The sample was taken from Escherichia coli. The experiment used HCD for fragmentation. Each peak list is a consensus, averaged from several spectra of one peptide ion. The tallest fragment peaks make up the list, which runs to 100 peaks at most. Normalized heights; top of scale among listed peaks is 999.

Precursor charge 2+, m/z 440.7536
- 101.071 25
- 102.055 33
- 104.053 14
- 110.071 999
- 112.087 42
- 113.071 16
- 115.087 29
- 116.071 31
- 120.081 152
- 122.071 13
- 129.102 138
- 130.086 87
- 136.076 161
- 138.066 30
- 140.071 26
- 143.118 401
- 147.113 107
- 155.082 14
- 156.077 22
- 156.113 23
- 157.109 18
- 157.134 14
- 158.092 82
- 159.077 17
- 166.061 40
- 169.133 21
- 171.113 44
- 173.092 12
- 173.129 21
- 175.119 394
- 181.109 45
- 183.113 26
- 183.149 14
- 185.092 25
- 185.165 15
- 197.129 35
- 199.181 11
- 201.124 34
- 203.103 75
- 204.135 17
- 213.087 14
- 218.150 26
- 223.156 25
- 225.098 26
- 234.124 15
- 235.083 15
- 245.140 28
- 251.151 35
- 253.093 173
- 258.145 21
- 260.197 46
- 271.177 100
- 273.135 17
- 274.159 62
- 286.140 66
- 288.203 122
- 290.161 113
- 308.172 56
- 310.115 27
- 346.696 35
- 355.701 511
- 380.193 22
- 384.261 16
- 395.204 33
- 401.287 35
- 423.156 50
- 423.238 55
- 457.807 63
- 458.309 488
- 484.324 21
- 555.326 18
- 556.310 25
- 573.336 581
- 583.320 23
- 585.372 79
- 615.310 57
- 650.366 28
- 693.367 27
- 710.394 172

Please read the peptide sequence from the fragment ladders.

The precursor at m/z 440.7536, charge 2+, has a neutral mass of 879.493 Da.

The y ions, taken from the C-terminus, build up from water plus a proton (19.018):
y1 175.119: +156.101 = R
y2 288.203: +113.084 = L/I
y3 401.287: +113.084 = L/I
y4 458.309: +57.022 = G
y5 573.336: +115.027 = D
y6 710.394: +137.058 = H
Gap between the last y ion and the whole peptide (MH+): 170.11 = a gap that could be A + V, or G + L/I

b-ion series, N-terminus onward, starting at 1.007 (a proton):
b2 171.113: +170.106 = a gap that could be A + V, or G + L/I
b3 308.172: +137.059 = H

Partial sequence: <170.106>HDGLLR. Leu and Ile weigh the same, so both are written L.

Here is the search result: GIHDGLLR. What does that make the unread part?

GI accounts for the 170.106 gap (calc. 170.106).
Total: 879.493 Da calculated, 879.493 Da from the precursor.

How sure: 99%
Identified fragments:
- imm(H), 110.071
- y5, 573.336
- y6²⁺, 355.701
- y4, 458.309
- a2, 143.118
- y1, 175.119
- int. HD, 253.093
- y6, 710.394
- y2, 288.203
- b3-H2O, 290.161
- y2-NH3, 271.177
- y1-NH3, 158.092
- int. DGL, 286.140
- b3, 308.172
- b2, 171.113
- imm(R-NH3), 112.087
- int. IH, 251.151
- y3, 401.287
- y6-H2O²⁺, 346.696
- y6-NH3, 693.367
- int. HDG, 310.115
- int. HD-CO, 225.098
- int. IH-CO, 223.156
- y5-NH3, 556.310
- y5-H2O, 555.326
- y1-H2O, 157.109
- y3-NH3, 384.261